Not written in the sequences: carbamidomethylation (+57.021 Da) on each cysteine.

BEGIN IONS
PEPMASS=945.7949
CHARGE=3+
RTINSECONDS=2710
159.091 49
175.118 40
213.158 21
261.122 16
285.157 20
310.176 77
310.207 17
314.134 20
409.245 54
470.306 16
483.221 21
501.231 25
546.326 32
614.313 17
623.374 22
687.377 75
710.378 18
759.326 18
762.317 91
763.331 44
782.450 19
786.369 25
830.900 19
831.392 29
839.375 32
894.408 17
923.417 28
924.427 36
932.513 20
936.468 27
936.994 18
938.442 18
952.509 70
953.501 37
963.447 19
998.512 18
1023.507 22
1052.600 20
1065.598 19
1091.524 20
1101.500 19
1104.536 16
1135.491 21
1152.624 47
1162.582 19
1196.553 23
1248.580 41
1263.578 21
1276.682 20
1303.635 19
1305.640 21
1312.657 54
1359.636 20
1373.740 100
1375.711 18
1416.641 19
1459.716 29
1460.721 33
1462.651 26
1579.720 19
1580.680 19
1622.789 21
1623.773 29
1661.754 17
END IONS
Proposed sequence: AVNSEIWGNELYFCSLSNQTIVYK
Confidence: 99%
Matched intensity: 31%; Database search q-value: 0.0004; Neutral mass: 2834.363 Da
Peak identities:
y2	310.176
y3	409.245
y5	623.374
y8	952.509
y9	1065.598
y10	1152.624
y11	1312.657
y12	1459.716
y13	1622.789
b3	285.157
b5	501.231
b6	614.313
b5-H2O	483.221
b11-NH3	1196.553
imm(W)	159.091
y12 M+1	1460.721

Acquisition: Origin (species): Nicotiana benthamiana. Experimental condition: material: leaf; treatment: biotin labelling; time: 30 min; extract: streptavidin enrichment of biotinylated proteins. Enzyme: trypsin. Precursors were fragmented using HCD; instrument: Q Exactive.